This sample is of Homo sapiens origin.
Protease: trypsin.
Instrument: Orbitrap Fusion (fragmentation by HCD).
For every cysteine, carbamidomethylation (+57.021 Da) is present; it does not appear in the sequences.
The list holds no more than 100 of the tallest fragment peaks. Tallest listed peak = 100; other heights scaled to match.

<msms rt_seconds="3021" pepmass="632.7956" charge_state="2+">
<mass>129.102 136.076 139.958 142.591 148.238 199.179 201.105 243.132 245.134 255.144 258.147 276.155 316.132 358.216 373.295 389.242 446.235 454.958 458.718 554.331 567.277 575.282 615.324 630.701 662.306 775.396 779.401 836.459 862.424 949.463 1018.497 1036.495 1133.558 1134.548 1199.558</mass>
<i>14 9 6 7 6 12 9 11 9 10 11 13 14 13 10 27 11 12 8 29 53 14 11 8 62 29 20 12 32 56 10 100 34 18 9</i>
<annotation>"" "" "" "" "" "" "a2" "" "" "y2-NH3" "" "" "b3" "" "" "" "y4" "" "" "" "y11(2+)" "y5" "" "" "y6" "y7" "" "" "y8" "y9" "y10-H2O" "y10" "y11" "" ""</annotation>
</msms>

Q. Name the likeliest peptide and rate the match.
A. MPSSSLSESSPR (99%)

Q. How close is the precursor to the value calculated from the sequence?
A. That is an error of +0.1 ppm, since the calculated m/z is 632.7955.

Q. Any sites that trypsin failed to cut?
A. Missed cleavages: none.

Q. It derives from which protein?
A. Zinc finger C3H1 domain-containing protein (ZFC3H1, O60293), residues 119 to 130.